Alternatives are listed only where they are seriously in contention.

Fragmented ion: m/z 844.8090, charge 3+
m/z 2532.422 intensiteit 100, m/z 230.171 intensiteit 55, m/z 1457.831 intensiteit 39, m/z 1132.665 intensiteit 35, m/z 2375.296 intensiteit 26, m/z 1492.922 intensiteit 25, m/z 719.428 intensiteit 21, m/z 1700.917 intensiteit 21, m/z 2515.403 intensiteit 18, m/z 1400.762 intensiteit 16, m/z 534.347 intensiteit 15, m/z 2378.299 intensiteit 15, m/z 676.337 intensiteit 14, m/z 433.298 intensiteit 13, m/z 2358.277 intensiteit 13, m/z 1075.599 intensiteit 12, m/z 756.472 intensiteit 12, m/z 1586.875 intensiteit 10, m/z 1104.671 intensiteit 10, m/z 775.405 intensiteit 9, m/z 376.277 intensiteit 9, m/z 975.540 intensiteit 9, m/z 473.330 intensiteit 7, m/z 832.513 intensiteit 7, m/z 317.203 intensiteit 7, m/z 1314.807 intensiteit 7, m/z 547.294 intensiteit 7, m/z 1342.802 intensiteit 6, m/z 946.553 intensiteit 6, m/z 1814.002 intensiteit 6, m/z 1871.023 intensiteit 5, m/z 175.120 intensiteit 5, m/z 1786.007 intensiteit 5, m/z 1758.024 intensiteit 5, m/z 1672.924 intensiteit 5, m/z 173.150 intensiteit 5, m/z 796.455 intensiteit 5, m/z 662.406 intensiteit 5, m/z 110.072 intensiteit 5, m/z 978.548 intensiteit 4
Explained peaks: tag ion (230.171), b1 (317.203), y1 (376.277), y2 (433.298), y3 (534.347), b3 (547.294), y4 (662.406), b4 (676.337), y5 (719.428), b5 (775.405), y6 (832.513), y7 (946.553), y8 (1075.599), a6 (1104.671), b6 (1132.665), a8 (1314.807), b8 (1342.802), y11 (1400.762), b9 (1457.831), b10 (1586.875), a11 (1672.924), b11 (1700.917), y12 (1758.024), a12 (1786.007), b12 (1814.002), b13 (1871.023), parent (2532.422)
Candidate: [TMT6plex]-STEEVK[TMT6plex]PIDENLGQTGK[TMT6plex] (confident)
Modifications: a TMT 6/10/11-plex tag on the N-terminus, a TMT 6/10/11-plex tag on K6 and a TMT 6/10/11-plex tag on K17; Chemical formula: C101[13C]12H189N24[15N]3O37; Calculated mass: 2531.4051 Da; Error: +0.0 ppm; Share of listed intensity explained: 75%; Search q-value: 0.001; From protein: Acyl-CoA-binding domain-containing protein 5 (ACBD5, Q5T8D3); Residues whose order the peaks leave open: T2-E3, P7-I8

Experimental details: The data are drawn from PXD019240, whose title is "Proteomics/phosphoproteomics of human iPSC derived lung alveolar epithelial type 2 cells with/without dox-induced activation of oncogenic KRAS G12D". Organism of origin: Homo sapiens. The sample: strain: iPSC line with NKX2-1 GFP and SFTPC tdTomato reporters; material: iPSC-derived alveolar epithelial type 2 cells; genotype: doxycycline-inducible KRAS G12D in AAVS1; extract: whole proteome; tmt mix: doxycycline vs vehicle. The proteins had been digested by trypsin. Analysis was carried out on Q Exactive HF-X. Fragment m/z values are singly charged equivalents where a charge could be assigned, and as recorded otherwise.